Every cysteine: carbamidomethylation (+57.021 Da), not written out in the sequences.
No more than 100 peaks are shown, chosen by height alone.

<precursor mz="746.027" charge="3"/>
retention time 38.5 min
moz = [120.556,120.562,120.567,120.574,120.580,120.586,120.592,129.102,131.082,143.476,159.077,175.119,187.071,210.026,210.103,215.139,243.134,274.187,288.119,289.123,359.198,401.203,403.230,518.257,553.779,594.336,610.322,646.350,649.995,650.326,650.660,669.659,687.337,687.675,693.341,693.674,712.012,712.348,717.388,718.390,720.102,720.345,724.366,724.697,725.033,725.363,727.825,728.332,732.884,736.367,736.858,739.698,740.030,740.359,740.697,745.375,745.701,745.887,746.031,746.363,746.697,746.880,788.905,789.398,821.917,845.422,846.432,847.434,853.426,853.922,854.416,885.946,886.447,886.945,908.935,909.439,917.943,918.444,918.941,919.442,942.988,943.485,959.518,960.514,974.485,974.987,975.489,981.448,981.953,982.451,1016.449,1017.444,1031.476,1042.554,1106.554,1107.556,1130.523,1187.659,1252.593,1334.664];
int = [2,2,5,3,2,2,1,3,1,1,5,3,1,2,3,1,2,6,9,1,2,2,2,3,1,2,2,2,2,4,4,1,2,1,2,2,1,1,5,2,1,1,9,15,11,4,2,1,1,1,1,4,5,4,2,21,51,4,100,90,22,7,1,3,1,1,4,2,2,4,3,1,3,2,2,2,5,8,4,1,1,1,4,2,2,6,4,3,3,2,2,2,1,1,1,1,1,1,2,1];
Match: TGELEEN[Deamidated]KDIM[Oxidation]LEAKDEVR (prob. 85%); or TGELEENKDIM[Oxidation]LEAKDEVR as its M+1 isotope (prob. 10%)
The 1 Da shift has two readings: isotope or deamidation.
Modified residues: deamidation on N7 and oxidation on M11; Chemical formula: C92H154N24O38S; Monoisotopic mass: 2235.0577 Da; Share of listed intensity explained: 65%; Backbone bonds with an ion: 17 of 18; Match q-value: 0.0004; Source protein: Chromosome condensation protein dpy-27 (dpy-27, P48996); Measured neutral mass: 2235.059 Da
Interpreted peaks under the best match: 131.082 a2, 159.077 b2, 175.119 y1, 274.187 y2, 288.119 b3, 289.123 b3+i, 359.198 y6(2+), 401.203 b4, 403.230 y3, 518.257 y4, 553.779 y9(2+), 610.322 y10(2+), 646.350 y5, 650.326 y16(3+), 650.660 y16(3+)+i, 693.341 y17(3+), 693.674 y17(3+)+i, 712.348 y18(3+), 717.388 y6, 718.390 y6+i, 724.697 parent-64(3+), 725.033 parent-64(3+)+i, 725.363 parent-64(3+)+2i, 746.031 parent(3+), 746.363 parent(3+)+i, 746.697 parent(3+)+2i, 789.398 y13(2+), 821.917 y14-64(2+), 846.432 y7, 847.434 y7+i, 853.922 y14(2+), 909.439 y15-18(2+), 918.444 y15(2+), 918.941 y15(2+)+i, 919.442 y15(2+)+2i, 942.988 y16-64(2+), 943.485 y16-64(2+)+i, 959.518 y8, 960.514 y8+i, 974.987 y16(2+), 975.489 y16(2+)+i, 1031.476 b18(2+), 1042.554 y9-64, 1106.554 y9, 1107.556 y9+i, 1130.523 b10, 1334.664 y11

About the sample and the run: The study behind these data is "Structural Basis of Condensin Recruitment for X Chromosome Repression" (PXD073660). Sample: Caenorhabditis elegans. The study asks how the C. elegans dosage compensation condensin IDC is recruited to the X chromosomes and identifies SDC-3 as an adaptor binding the DPY-27 elbow. Purified recombinant condensin IDC subcomplexes and SDC-3 fragments were cross-linked with BS3 and analysed by cross-linking mass spectrometry to support cryo-EM structural modelling. Recombinant proteins cross-linked with 0.5 mM BS3, cross-linked bands excised from SDS-PAGE, in-gel trypsin digest; Vanquish Neo with 50 cm µPAC Neo column, 60 min gradient; Orbitrap Ascend DDA, stepped HCD. The proteins were cleaved with trypsin. Spectra from Orbitrap Ascend.